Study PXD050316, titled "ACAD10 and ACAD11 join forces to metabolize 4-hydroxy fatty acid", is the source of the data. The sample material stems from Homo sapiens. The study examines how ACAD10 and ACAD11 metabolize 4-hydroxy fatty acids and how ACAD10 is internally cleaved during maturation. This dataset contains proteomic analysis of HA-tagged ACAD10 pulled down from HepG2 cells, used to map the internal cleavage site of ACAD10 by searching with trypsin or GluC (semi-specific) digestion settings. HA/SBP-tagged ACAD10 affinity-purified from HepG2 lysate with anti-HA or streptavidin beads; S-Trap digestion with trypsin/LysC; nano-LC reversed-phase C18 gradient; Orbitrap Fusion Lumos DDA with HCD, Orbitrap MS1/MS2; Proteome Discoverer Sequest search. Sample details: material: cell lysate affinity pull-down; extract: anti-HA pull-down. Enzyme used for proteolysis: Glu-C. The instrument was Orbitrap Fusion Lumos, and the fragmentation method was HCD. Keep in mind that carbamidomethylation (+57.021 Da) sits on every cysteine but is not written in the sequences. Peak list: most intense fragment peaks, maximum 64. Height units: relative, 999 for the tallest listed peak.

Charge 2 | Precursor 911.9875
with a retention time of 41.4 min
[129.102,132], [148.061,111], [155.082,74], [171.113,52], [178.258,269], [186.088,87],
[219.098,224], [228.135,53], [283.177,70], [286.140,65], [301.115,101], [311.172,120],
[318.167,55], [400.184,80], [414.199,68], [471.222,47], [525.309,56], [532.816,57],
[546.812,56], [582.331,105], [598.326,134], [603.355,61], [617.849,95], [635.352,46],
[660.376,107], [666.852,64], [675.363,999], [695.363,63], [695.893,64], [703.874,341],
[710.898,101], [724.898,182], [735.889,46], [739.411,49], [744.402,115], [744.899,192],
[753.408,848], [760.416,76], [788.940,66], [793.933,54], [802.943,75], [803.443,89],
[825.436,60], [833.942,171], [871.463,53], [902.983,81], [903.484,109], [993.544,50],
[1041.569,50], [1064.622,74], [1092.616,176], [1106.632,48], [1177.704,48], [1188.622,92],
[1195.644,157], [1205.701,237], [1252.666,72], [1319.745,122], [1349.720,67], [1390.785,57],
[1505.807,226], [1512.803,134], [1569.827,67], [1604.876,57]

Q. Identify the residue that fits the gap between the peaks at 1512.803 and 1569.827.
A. The spacing comes out at 57.024. That corresponds to glycine (G), residue mass 57.021.

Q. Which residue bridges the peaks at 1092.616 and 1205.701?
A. The distance between the peaks is 113.085, which fits the residue mass of leucine or isoleucine (L/I), 113.084.

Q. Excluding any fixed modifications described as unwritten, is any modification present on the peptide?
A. No reportable modification.

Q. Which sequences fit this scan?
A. VGPGPGGITRSILNADVAE
Reliability: 0.99

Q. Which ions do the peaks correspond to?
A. 129.102 = a2, 148.061 = y1, 155.082 = int(GP), 171.113 = int(GI), 186.088 = int(NA), 219.098 = y2, 228.135 = int(LN), 283.177 = a4, 286.140 = int(ADV), 301.115 = int(NAD), 311.172 = b4, 318.167 = y3, 400.184 = int(NADV), 414.199 = int(LNAD), 546.812 = b12 2+, 603.355 = b13 2+, 635.352 = b8, 660.376 = b14 2+, 695.893 = b15 2+, 744.402 = b16-H2O 2+, 744.899 = b16-NH3 2+, 753.408 = b16 2+, 793.933 = b17-H2O 2+, 802.943 = b17 2+, 803.443 = b17 2+ isotope, 825.436 = y17-NH3 2+, 833.942 = y17 2+, 902.983 = parent-H2O 2+, 903.484 = parent-H2O 2+ isotope, 1064.622 = a12, 1092.616 = b12, 1177.704 = a13, 1188.622 = y11, 1205.701 = b13, 1319.745 = b14, 1390.785 = b15, 1505.807 = b16, 1512.803 = y15, 1569.827 = y16, 1604.876 = b17